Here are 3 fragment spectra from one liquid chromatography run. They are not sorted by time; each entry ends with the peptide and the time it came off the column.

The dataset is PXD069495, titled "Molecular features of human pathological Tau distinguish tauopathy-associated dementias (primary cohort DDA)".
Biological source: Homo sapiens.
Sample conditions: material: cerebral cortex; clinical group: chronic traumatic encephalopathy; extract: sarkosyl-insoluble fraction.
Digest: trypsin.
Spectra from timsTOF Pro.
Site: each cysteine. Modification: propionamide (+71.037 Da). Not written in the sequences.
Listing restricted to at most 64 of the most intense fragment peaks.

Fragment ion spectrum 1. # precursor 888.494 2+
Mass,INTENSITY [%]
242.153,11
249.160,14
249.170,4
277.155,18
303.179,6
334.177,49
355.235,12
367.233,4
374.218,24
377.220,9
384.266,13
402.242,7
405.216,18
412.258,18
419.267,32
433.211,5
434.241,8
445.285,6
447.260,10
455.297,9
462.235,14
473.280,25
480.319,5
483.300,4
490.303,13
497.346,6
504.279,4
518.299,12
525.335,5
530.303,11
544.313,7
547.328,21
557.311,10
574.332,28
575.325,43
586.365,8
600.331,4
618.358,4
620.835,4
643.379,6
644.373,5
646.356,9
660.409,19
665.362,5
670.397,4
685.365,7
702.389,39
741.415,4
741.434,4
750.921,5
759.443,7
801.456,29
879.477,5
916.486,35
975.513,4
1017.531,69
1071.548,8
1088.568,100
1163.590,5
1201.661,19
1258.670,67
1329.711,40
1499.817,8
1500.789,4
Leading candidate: YIGLAGLATDVQTVAQR
Estimated probability: 0.99
Alternatives: none
Fragment ions: 249.160: a2; 277.155: b2; 303.179: y2; 334.177: b3; 355.235: internal-IGLA; 374.218: y3; 419.267: a4; 447.260: b4; 473.280: y4; 490.303: a5; 518.299: b5; 547.328: a6; 557.311: b6-H2O; 574.332: y5; 575.325: b6; 620.835: y12-H2O++; 665.362: y13++; 670.397: b7-H2O; 685.365: y6-NH3; 702.389: y6; 741.415: y15-H2O++; 741.434: b8-H2O; 759.443: b8; 801.456: y7; 879.477: p-H2O++; 916.486: y8; 975.513: b10; 1017.531: y9; 1071.548: y10-NH3; 1088.568: y10; 1201.661: y11; 1258.670: y12; 1329.711: y13; 1499.817: y15
Eluted at 80.9 min

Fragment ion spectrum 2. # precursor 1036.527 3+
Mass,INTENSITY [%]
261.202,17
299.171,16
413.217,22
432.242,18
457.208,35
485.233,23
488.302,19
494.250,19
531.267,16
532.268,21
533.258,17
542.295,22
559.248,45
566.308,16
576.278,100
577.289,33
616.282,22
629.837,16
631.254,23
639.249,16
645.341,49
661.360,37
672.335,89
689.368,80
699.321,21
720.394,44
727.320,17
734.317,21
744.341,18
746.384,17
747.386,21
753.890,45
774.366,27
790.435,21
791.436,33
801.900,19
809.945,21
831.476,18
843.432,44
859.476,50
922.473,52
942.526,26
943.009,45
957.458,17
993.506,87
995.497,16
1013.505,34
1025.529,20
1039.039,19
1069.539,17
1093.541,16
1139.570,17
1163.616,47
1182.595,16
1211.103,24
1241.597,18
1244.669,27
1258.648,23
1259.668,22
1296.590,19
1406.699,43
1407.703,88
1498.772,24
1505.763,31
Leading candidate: ANLNYIGLDGNIGCLVN[+0.9840]GAGLAMATMDIIK
Estimated probability: 0.95
Alternatives: none
Fragment ions: 299.171: b3; 413.217: b4; 488.302: y4; 559.248: b5-NH3; 576.278: b5; 672.335: b6-NH3; 689.368: b6; 720.394: y6; 746.384: b7; 791.436: y7; 809.945: y16++; 831.476: a8; 859.476: b8; 922.473: y8; 957.458: b9-NH3; 993.506: y9; 1013.505: b10-H2O; 1039.039: y20++; 1163.616: y11; 1241.597: b12-NH3; 1258.648: b12; 1406.699: y14; 1505.763: y15
Eluted at 101.7 min

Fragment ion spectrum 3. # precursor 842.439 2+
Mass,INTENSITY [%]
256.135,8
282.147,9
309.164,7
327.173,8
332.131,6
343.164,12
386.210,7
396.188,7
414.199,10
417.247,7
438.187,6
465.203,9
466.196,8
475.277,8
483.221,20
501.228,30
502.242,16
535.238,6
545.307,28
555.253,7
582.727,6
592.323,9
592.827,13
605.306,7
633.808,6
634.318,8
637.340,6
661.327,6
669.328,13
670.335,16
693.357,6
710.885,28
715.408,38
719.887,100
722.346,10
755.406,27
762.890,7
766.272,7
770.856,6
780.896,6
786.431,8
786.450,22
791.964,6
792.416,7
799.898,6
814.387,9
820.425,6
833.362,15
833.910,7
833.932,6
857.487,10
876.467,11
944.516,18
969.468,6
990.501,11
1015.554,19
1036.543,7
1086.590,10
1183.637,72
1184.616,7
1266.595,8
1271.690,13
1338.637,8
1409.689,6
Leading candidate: SSAPASPAASAAGLAGQAAK
Estimated probability: 0.99
Alternatives: none
Fragment ions: 343.164: b4; 396.188: b5-H2O; 414.199: b5; 417.247: y4; 483.221: b6-H2O; 501.228: b6; 545.307: y6; 592.323: y14++; 592.827: y14++ isotope; 669.328: b8; 710.885: y17-H2O++; 715.408: y8; 719.887: y17++; 722.346: b9-H2O; 755.406: y18++; 786.450: y9; 833.932: p-NH3++; 857.487: y10; 944.516: y11; 969.468: b12; 1015.554: y12; 1086.590: y13; 1183.637: y14
Eluted at 42.1 min